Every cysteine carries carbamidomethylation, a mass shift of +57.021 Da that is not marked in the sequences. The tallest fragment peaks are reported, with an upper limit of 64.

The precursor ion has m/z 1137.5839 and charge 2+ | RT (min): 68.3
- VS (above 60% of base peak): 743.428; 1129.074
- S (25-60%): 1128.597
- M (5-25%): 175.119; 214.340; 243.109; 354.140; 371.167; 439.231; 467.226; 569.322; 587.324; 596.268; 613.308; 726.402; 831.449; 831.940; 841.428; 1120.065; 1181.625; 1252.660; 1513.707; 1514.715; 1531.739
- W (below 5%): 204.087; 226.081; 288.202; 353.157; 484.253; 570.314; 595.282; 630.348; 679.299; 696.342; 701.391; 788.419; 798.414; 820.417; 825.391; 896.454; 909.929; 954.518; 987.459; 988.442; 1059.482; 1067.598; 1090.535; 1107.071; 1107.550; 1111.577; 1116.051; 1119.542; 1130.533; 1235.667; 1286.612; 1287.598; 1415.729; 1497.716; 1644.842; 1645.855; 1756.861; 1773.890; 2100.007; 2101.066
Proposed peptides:
- QNQIETQYANLLDLGNQRR (high, 90%)
Modified residues: none; Chemical formula: C95H156N32O33; Theoretical neutral mass: 2273.1513 Da; Precursor error: +0.9 ppm; Backbone bonds with an ion: 7 of 18; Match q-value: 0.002; Order not fixed by the main ion series: Q1-N2, T6-D13, G15-R18
Fragment assignments: 175.12 is y1; 226.08 is b2-NH3; 243.11 is b2; 353.16 is b3-H2O; 354.14 is b3-NH3; 371.17 is b3; 467.23 is b4-NH3; 484.25 is b4; 595.28 is b5-H2O; 596.27 is b5-NH3; 630.35 is y5; 726.40 is y6-NH3; 743.43 is y6; 831.45 is y14++; 841.43 is y7-NH3; 954.52 is y8-NH3; 987.46 is b8-H2O; 988.44 is b8-NH3; 1059.48 is b9-NH3; 1067.60 is y9-NH3; 1129.07 is parent-NH3++; 1286.61 is b11-NH3; 1415.73 is y12-NH3; 1514.72 is b13-NH3; 1531.74 is b13; 1644.84 is b14; 1645.86 is b14 M+1; 1773.89 is y15-NH3

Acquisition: The biological source of the sample is Dreissena polymorpha. Proteogenomic study of zebra mussel hemolymph combining RNA-seq-derived protein databases with shotgun proteomics to discover immune proteins in hemocytes and plasma. Four hemolymph-derived protein samples were analysed. Digestion of the proteins employed trypsin. The instrument in this experiment was Q Exactive.